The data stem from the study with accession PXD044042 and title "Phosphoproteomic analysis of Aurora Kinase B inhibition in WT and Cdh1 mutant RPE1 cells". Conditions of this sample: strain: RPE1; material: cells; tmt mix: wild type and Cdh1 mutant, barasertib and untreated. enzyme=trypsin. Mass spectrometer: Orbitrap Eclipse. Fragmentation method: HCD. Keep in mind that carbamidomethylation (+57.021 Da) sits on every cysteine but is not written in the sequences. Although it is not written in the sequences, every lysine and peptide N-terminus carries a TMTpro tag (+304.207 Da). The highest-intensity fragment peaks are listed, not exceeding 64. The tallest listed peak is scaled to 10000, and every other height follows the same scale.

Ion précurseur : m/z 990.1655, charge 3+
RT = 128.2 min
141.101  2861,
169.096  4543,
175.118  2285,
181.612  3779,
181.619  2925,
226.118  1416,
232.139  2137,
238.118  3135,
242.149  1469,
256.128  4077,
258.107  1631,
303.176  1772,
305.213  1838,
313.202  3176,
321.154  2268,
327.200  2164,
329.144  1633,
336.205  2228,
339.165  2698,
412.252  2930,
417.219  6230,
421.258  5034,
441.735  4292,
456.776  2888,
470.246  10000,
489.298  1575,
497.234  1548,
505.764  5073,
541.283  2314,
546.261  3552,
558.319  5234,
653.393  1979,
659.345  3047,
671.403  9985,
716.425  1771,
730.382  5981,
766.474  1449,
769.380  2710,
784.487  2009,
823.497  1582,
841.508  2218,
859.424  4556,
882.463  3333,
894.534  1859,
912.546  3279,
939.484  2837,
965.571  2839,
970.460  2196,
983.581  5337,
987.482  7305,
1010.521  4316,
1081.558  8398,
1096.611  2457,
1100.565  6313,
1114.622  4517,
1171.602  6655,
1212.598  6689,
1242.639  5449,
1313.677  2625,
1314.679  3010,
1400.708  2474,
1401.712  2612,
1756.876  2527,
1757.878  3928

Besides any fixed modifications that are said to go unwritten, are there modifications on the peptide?
Yes. On the peptide: phosphorylation on S3.

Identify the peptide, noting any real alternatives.
PSS[+79.9663]LLGAAMPASTSAAALQEALENAGR
Probability: 0.85
Runners-up: PS[+79.9663]SLLGAAMPASTSAAALQEALENAGR - 0.15
These differ only in where the modification sits.

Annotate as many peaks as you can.
175.12 → y(1)
232.14 → y(2)
303.18 → y(3)
417.22 → y(4)
546.26 → y(5)
659.35 → y(6)
730.38 → y(7)
859.42 → y(8)
987.48 → y(9)
1100.57 → y(10)
1171.60 → y(11)
1242.64 → y(12)
1313.68 → y(13)
1400.71 → y(14)
1756.88 → y(18)
489.30 → b(2)
769.38 → b(4)
882.46 → b(5)
939.48 → b(6)
1010.52 → b(7)
1081.56 → b(8)
1212.60 → b(9)
970.46 → y(9)-NH3
558.32 → b(3)-H3PO4
671.40 → b(4)-H3PO4
784.49 → b(5)-H3PO4
841.51 → b(6)-H3PO4
912.55 → b(7)-H3PO4
983.58 → b(8)-H3PO4
1114.62 → b(9)-H3PO4
141.10 → internal-PA-CO
169.10 → internal-PA
238.12 → internal-PAS-H2O
242.15 → internal-LQ
256.13 → internal-PAS
258.11 → internal-QE
327.20 → internal-AAAL
329.14 → internal-QEA
305.21 → whole tag
1314.68 → y(13) isotope
1401.71 → y(14) isotope
1757.88 → y(18) isotope

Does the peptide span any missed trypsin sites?
None present.

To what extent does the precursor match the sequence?
From the calculated m/z, 990.1639, an error of +1.7 ppm follows.